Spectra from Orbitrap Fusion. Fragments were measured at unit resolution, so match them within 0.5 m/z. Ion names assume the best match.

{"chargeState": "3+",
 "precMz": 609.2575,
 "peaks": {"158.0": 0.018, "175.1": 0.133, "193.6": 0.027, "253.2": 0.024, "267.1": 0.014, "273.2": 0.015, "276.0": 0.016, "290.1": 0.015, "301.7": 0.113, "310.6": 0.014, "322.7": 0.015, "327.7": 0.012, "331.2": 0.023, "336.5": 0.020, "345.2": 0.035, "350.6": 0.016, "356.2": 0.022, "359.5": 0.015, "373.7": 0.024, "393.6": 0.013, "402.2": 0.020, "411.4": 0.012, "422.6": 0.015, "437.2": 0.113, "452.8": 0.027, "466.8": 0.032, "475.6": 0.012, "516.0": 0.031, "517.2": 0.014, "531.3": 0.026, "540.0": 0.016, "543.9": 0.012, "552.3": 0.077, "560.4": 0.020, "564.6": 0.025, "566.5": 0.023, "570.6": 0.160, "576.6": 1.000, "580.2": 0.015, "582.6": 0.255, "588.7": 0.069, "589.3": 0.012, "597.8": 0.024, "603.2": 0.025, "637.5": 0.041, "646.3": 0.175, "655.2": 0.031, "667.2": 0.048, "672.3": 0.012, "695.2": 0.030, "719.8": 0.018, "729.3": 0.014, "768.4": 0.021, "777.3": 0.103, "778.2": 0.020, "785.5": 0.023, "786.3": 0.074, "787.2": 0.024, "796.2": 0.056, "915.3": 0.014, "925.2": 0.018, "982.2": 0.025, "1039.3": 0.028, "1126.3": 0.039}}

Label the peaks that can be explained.
576.6 = precursor-H3PO4^3+; 646.3 = b10-H3PO4^2+; 175.1 = y1; 301.7 = b3-H3PO4^2+; 437.2 = y3; 777.3 = b12-H3PO4^2+; 552.3 = y4; 588.7 = b9-H3PO4^2+; 796.2 = y6; 667.2 = y5; 1126.3 = y10; 345.2 = b4-H3PO4^2+; 466.8 = b7-H3PO4^2+; 516.0 = b7^2+; 695.2 = b10^2+; 1039.3 = y9; 193.6 = b1^2+; 531.3 = b8-H3PO4^2+; 603.2 = precursor-H2O^3+; 982.2 = y8; 373.7 = b5-H3PO4^2+

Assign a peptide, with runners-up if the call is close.
(tmt)-RFS(ph)SGGEEDDFDR (confidence 0.95)

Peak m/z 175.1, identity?
At m/z 175.1 the ion is y1, which denotes the last residue (R), charge 1+.

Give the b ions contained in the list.
b1, b7 and b10.

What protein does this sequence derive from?
Actin-binding LIM protein 3 (ABLIM3, O94929), residues 501 to 513.

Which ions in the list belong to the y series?
y1, y3, y4, y5, y6, y8, y9 and y10.